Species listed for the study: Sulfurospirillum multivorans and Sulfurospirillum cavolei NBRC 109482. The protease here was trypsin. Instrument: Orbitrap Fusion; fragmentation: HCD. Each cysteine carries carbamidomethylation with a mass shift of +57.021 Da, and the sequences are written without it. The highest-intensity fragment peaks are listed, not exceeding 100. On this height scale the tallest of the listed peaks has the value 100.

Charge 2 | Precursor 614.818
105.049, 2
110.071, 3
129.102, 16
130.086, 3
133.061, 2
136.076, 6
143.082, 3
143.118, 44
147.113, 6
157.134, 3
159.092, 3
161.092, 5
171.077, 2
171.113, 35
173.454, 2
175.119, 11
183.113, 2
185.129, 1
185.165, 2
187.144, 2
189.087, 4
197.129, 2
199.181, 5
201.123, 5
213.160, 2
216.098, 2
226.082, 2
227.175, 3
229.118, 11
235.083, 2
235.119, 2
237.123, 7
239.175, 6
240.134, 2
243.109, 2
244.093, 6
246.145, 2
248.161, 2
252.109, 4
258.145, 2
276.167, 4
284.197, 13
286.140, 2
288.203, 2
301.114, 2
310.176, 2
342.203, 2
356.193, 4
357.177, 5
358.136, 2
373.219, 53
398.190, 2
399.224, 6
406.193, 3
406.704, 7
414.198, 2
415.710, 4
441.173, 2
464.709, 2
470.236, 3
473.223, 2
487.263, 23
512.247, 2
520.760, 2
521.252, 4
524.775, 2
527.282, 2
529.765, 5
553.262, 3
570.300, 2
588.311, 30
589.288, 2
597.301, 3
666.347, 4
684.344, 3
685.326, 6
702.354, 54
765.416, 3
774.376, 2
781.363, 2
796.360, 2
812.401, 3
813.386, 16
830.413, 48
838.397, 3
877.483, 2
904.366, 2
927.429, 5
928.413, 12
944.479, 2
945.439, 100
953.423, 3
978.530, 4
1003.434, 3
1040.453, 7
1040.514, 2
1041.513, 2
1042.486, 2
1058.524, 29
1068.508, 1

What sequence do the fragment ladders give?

Precursor m/z 614.818, charge 2+, neutral mass 1227.621 Da.

Start at 19.018 (water plus a proton) and follow the y series from the C-terminus:
y1 175.119: +156.101 = R
y2 276.167: +101.048 = T
y3 373.219: +97.052 = P
y4 487.263: +114.044 = N
y5 588.311: +101.048 = T
y6 702.354: +114.043 = N
y7 830.413: +128.059 = Q
y8 945.439: +115.026 = D
y9 1058.524: +113.085 = L/I
Gap from the last y ion to MH+: 170.10 = maybe A + V, or G + L/I; order not shown

We read the b series from the N-terminus, starting from a proton (1.007):
b2 171.113: +170.106 = maybe A + V, or G + L/I; order not shown
b3 284.197: +113.084 = L/I
b4 399.224: +115.027 = D
b5 527.282: +128.058 = Q

Together the steps give <gap 170.106>LDQNTNPTR, with each open stretch written as its mass. Any L could be I.

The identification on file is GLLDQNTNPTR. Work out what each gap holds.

170.106 Da is GL, whose residues add up to 170.106.
Calculated mass 1227.621 Da; observed 1227.621 Da.

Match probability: 0.99
Peak assignments:
175.119	y1+
276.167	y2+
373.219	y3+
487.263	y4+
588.311	y5+
702.354	y6+
830.413	y7+
415.710	y7++
945.439	y8+
473.223	y8++
1058.524	y9+
529.765	y9++
171.113	b2+
284.197	b3+
399.224	b4+
527.282	b5+
356.193	y3-NH3+
470.236	y4-NH3+
570.300	y5-H2O+
684.344	y6-H2O+
685.326	y6-NH3+
812.401	y7-H2O+
813.386	y7-NH3+
406.704	y7-H2O++
927.429	y8-H2O+
928.413	y8-NH3+
464.709	y8-NH3++
1040.514	y9-H2O+
520.760	y9-H2O++
521.252	y9-NH3++
143.118	a2+
199.181	internal LL-CO
201.123	internal LD-CO
216.098	internal NT
227.175	internal LL
229.118	internal LD
243.109	internal QN
244.093	internal DQ
342.203	internal LLD
357.177	internal LDQ
358.136	internal DQN
414.198	internal TNPT
1041.513	y9-H2O+ 13C